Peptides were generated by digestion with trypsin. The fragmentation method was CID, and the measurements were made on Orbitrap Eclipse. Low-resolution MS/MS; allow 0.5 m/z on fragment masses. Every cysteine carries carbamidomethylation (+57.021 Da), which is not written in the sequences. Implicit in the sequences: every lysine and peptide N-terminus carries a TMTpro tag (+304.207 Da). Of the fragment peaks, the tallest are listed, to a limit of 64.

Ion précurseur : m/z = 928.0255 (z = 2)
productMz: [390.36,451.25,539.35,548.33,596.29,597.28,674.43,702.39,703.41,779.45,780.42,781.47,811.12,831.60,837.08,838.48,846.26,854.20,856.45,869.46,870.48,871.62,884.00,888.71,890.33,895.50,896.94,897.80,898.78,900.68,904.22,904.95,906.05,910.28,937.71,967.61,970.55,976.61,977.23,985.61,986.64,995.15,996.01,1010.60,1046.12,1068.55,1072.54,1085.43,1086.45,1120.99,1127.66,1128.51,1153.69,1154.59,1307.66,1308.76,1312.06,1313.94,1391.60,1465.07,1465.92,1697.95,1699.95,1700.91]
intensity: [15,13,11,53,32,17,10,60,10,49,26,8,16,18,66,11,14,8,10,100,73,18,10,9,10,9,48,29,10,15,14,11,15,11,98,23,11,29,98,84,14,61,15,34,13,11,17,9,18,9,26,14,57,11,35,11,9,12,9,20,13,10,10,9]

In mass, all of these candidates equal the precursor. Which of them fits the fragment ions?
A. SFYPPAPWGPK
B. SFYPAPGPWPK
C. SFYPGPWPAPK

(B)
Series b and y, matched ions: 9 for A, 11 for B and 7 for C.

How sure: 0.99
Fragment assignments:
m/z 451.25: y_1
m/z 548.33: y_2
m/z 831.60: y_4
m/z 985.61: y_6
m/z 1153.69: y_8
m/z 539.35: b_2
m/z 702.39: b_3
m/z 967.61: b_6
m/z 1307.66: b_9
m/z 674.43: a_3
m/z 703.41: b_3 M+1
m/z 986.64: y_6 M+1
m/z 1154.59: y_8 M+1
m/z 1308.76: b_9 M+1